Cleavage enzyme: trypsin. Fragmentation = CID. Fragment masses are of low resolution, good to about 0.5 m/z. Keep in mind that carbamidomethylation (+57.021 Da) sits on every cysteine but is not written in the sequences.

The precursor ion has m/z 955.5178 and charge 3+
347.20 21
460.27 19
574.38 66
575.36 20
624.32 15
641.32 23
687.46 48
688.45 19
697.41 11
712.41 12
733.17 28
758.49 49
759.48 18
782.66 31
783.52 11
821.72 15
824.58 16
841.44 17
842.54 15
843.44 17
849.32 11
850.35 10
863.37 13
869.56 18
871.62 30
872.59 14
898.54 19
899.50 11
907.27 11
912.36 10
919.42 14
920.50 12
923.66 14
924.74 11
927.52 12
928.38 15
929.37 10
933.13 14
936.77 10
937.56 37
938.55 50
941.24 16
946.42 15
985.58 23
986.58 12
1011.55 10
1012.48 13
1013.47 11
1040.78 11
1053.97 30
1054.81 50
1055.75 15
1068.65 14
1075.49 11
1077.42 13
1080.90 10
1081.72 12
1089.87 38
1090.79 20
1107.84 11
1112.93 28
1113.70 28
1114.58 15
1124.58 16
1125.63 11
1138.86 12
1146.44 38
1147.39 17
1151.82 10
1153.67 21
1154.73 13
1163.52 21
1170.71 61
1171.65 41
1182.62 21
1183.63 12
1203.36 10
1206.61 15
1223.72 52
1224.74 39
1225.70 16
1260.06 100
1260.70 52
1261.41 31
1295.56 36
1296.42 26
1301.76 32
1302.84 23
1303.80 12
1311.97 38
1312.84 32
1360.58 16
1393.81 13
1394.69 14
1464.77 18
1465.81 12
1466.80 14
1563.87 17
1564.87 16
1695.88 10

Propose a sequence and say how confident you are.
GNAPMAVAEIGLVGLAVMGQNLALNIAEK
P(correct): 0.99

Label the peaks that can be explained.
347.20 -> y3; 460.27 -> y4; 574.38 -> y5; 687.46 -> y6; 758.49 -> y7; 871.62 -> y8; 985.58 -> y9; 1113.70 -> y10; 1170.71 -> y11; 1301.76 -> y12; 821.72 -> y16 2+; 927.52 -> y18 2+; 1077.42 -> y21 2+; 1112.93 -> y22 2+; 1311.97 -> y26 2+; 712.41 -> b8; 841.44 -> b9; 1011.55 -> b11; 1124.58 -> b12; 1223.72 -> b13; 1393.81 -> b15; 697.41 -> b15 2+; 1464.77 -> b16; 733.17 -> b16 2+; 1563.87 -> b17; 782.66 -> b17 2+; 1053.97 -> b22 2+; 1089.87 -> b23 2+; 1146.44 -> b24 2+; 1203.36 -> b25 2+; 1260.06 -> b26 2+; 1295.56 -> b27 2+; 624.32 -> b7-NH3; 575.36 -> y5 isotope; 688.45 -> y6 isotope; 759.48 -> y7 isotope; 872.59 -> y8 isotope; 986.58 -> y9 isotope; 1114.58 -> y10 isotope; 1125.63 -> b12 isotope; 1171.65 -> y11 isotope; 1224.74 -> b13 isotope; 1302.84 -> y12 isotope; 1394.69 -> b15 isotope; 1465.81 -> b16 isotope; 1564.87 -> b17 isotope

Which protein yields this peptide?
6-phosphogluconate dehydrogenase, decarboxylating (CHLRE_12g526800v5, A8J5F7), residues 73 to 101.

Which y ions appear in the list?
y3, y4, y5, y6, y7, y8, y9, y10, y11, y12, y16, y18, y21, y22 and y26.

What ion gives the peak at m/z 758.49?
The peak at m/z 758.49 belongs to y7, i.e. the last 7 residues (ALNIAEK), charge 1+.